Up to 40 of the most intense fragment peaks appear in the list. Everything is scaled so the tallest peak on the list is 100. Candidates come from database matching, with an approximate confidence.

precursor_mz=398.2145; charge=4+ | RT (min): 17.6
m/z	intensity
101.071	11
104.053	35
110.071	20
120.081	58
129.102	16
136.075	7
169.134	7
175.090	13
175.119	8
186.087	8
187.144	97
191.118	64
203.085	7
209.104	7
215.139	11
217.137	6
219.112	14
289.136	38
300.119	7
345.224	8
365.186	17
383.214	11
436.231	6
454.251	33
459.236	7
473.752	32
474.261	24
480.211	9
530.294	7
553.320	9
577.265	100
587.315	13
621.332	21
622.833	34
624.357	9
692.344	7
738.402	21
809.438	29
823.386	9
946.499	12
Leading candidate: TIMANIHANAVAHAR, probability 99%
Mods: none
Molecular formula: C67H112N24O19S
Precursor error: +2.1 ppm
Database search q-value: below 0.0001
Source protein: Glutamate dehydrogenase (Amuc_2051, B2UP90)
Location: 404-418
Species: Akkermansia muciniphila
Neutral mass: 1588.829 Da
Peak labels:
Imm-M	104.05
Imm-H	110.07
internal MA-CO	175.09
y_1	175.12
internal AN	186.09
a_2	187.14
internal MA	203.09
internal HA	209.10
b_2	215.14
y_3	383.21
internal ANIH	436.23
y_4	454.25
y_13^3	459.24
y_9^2	473.75
y_10^2	530.29
y_5	553.32
y_11^2	587.32
y_12^2	622.83
y_6	624.36
y_7	738.40
y_8	809.44
y_9	946.50

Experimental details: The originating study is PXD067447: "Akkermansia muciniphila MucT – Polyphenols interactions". The biological material was derived from Akkermansia muciniphila ATCC BAA-835. Sample conditions: strain: MucT (ATCC BAA-835); material: cells; medium: basal medium; treatment: vehicle control; time: 21 h. Proteolytic enzyme: trypsin. Recorded with HCD fragmentation (instrument: Orbitrap Exploris 480).